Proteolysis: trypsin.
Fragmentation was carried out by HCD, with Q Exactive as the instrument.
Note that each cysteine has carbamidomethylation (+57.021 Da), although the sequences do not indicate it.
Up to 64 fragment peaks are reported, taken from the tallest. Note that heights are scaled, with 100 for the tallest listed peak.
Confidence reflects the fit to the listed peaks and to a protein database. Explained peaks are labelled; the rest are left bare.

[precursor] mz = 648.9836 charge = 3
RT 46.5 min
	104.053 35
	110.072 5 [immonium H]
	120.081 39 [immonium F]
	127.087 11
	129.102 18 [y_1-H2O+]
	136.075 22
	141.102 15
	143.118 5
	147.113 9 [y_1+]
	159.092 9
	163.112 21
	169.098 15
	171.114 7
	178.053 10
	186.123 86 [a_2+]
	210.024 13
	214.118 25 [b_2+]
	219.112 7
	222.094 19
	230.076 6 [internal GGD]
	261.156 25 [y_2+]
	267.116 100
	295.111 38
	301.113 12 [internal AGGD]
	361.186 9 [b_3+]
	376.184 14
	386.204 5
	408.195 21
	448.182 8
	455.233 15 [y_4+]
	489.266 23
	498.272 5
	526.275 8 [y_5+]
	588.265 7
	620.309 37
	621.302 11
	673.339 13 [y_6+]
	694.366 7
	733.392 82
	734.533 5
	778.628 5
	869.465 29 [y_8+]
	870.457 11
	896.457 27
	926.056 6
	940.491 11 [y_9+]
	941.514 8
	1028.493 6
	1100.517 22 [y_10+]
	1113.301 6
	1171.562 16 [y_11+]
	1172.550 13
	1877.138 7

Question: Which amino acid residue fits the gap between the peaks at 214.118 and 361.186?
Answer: A residue mass of 147.068, that of phenylalanine (F), matches the observed gap of 147.068.

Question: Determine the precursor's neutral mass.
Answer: Taking the proton mass 1.00728 off the m/z and then multiplying by 3 gives 1943.929 Da.

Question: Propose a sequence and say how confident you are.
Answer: NVFAGGDIACAPVFAHGNK
Estimated probability: 99%

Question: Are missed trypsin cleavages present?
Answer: None.